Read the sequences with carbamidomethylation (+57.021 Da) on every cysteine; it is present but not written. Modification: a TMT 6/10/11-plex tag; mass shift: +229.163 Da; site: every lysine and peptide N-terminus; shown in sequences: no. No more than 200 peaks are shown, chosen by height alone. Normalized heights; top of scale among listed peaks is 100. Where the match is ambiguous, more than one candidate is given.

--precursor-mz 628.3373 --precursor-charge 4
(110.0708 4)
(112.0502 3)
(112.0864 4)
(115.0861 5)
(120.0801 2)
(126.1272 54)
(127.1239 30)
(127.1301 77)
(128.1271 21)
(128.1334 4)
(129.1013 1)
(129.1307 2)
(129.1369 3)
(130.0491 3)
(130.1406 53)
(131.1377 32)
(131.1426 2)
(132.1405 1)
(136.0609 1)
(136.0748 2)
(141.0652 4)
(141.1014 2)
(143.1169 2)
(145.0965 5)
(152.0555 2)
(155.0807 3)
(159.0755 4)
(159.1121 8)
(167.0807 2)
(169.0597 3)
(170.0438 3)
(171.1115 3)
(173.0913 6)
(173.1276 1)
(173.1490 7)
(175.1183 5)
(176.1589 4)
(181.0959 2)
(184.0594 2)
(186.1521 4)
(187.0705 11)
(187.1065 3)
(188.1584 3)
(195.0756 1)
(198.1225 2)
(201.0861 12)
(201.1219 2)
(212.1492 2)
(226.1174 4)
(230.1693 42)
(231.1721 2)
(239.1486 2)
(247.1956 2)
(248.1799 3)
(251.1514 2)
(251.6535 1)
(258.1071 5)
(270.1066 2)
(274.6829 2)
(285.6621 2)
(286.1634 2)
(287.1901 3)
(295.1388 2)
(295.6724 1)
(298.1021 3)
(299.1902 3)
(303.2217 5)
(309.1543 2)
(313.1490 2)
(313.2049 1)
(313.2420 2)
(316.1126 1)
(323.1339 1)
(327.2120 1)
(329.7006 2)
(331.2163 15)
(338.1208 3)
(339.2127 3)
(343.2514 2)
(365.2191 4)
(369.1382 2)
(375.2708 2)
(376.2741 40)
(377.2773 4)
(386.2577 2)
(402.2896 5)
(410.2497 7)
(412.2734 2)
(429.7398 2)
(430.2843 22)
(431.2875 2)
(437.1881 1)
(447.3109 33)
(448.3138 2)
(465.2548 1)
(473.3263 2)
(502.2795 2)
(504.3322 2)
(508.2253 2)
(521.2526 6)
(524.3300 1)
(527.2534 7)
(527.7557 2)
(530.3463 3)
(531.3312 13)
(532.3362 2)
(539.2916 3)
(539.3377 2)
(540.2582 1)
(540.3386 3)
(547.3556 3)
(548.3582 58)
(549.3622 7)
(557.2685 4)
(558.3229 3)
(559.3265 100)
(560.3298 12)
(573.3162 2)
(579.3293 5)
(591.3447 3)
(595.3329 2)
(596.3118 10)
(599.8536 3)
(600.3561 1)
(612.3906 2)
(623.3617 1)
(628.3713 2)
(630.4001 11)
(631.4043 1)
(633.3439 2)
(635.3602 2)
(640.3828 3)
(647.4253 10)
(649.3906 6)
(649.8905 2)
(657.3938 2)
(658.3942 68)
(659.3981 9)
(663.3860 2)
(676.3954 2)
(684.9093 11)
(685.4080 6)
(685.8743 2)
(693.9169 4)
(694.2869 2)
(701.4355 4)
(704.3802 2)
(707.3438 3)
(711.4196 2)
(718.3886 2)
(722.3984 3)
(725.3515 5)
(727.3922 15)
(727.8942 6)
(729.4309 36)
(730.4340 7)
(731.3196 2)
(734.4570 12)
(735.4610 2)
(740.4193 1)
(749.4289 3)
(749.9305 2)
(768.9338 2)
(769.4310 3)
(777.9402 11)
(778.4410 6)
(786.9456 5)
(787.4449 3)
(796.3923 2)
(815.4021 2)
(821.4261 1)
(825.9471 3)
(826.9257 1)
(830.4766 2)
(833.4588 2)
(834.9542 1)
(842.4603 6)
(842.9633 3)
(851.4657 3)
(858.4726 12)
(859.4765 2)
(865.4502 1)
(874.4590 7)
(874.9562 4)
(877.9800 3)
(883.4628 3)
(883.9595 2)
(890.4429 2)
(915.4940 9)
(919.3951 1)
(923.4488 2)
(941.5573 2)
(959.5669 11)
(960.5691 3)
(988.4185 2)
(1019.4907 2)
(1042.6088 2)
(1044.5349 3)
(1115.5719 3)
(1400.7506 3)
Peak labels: 112.0864 [R-NH3 immonium] | 126.1272 [tag reporter] | 127.1239 [tag reporter] | 127.1301 [tag reporter] | 128.1271 [tag reporter] | 128.1334 [tag reporter] | 129.1307 [tag reporter] | 129.1369 [tag reporter] | 130.1406 [tag reporter] | 131.1377 [tag reporter] | 131.1426 [tag reporter] | 132.1405 [tag reporter M+1] | 143.1169 [VA-CO internal] | 145.0965 [TA-CO internal] | 155.0807 [TA-H2O internal] | 159.0755 [EG-CO internal] | 159.1121 [SV-CO internal] | 169.0597 [EG-H2O internal] | 171.1115 [VA internal] | 173.0913 [TA internal] | 173.1276 [VT-CO internal] | 187.0705 [EG internal] | 187.1065 [SV internal] | 198.1225 [PQ-CO internal] | 201.0861 [AE internal] | 201.1219 [VT internal] | 226.1174 [PQ internal] | 230.1693 [cleaved tag] | 231.1721 [cleaved tag M+1] | 258.1071 [AEG internal] | 274.6829 [y3²⁺] | 295.1388 [PQS-H2O internal] | 298.1021 [EGE-H2O internal] | 303.2217 [a1] | 313.1490 [PQS internal] | 316.1126 [EGE internal] | 327.2120 [AVR internal] | 331.2163 [b1] | 338.1208 [RT[Phospho] internal] | 376.2741 [y1] | 377.2773 [y1 M+1] | 402.2896 [a2] | 412.2734 [b2-H2O] | 430.2843 [b2] | 431.2875 [b2 M+1] | 437.1881 [VRT[Phospho] internal] | 447.3109 [y2] | 448.3138 [y2 M+1] | 508.2253 [AVRT[Phospho] internal] | 530.3463 [y3-H2O] | 531.3312 [a3] | 532.3362 [a3 M+1] | 548.3582 [y3] | 549.3622 [y3 M+1] | 559.3265 [b3] | 560.3298 [b3 M+1] | 599.8536 [y9-H3PO4²⁺] | 600.3561 [y9-H3PO4²⁺ M+1] | 630.4001 [y4-NH3] | 631.4043 [y4-NH3 M+1] | 640.3828 [b4-H2O] | 647.4253 [y4] | 649.3906 [y10-H3PO4²⁺] | 649.8905 [y10-H3PO4²⁺ M+1] | 658.3942 [b4] | 659.3981 [b4 M+1] | 684.9093 [y11-H3PO4²⁺] | 685.4080 [y11-H3PO4²⁺ M+1] | 685.8743 [b11²⁺] | 701.4355 [a5] | 711.4196 [b5-H2O] | 727.3922 [b12-H3PO4²⁺] | 727.8942 [b12-H3PO4²⁺ M+1] | 729.4309 [b5] | 730.4340 [b5 M+1] | 734.4570 [y5] | 735.4610 [y5 M+1] | 749.4289 [y12-H3PO4²⁺] | 749.9305 [y12-H3PO4²⁺ M+1] | 777.9402 [y13-H3PO4²⁺] | 778.4410 [y13-H3PO4²⁺ M+1] | 826.9257 [y13²⁺] | 830.4766 [a6] | 842.4603 [y14-H3PO4²⁺] | 842.9633 [y14-H3PO4²⁺ M+1] | 858.4726 [b6] | 859.4765 [b6 M+1] | 877.9800 [y15-H3PO4²⁺] | 883.4628 [b15-H3PO4²⁺] | 883.9595 [b15-H3PO4²⁺ M+1] | 915.4940 [b7] | 923.4488 [b15-H2O²⁺] | 941.5573 [y7-H2O] | 959.5669 [y7] | 960.5691 [y7 M+1] | 1042.6088 [y8-H3PO4] | 1044.5349 [b8] | 1115.5719 [b9]
Putative peptide: TVEVAEGEAVRT[Phospho]PQSVTAK (0.99)
PTMs: phosphorylation on T12
Chemical formula: C99[13C]8H183N26[15N]2O38P
Precursor error: +0.2 ppm
Intensity explained: 79%
Bonds covered: 16 of 18
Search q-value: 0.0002
Neutral mass: 2509.320 Da

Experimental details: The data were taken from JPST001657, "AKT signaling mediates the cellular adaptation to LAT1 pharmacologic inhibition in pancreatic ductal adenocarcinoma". The sample was sourced from Homo sapiens. The proteins were cleaved with trypsin. Run on Q Exactive.